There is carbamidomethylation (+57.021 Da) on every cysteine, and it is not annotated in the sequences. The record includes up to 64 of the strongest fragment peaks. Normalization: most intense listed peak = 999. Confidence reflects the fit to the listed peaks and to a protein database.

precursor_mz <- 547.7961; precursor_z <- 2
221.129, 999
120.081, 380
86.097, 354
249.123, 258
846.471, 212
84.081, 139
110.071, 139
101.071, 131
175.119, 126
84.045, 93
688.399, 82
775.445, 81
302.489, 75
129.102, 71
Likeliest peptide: TFASGEILTR
Confidence in the match: 90%
PTMs: none
Elemental formula: C48H79N13O16
Calculated monoisotopic mass: 1093.5768 Da
Explained intensity: 82%
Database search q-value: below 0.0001
Precursor neutral mass: 1093.578 Da
Fragment annotation: 84.05: immonium E-H2O | 86.10: immonium L/I | 120.08: immonium F | 175.12: y1 | 221.13: a2 | 249.12: b2 | 688.40: y6 | 775.45: y7 | 846.47: y8

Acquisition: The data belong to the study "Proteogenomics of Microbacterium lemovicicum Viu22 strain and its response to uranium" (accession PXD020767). organism=Microbacterium sp. LEw-1055. Conditions of this sample: strain: Viu22. The digesting enzyme was trypsin. Spectra were acquired on Q Exactive HF.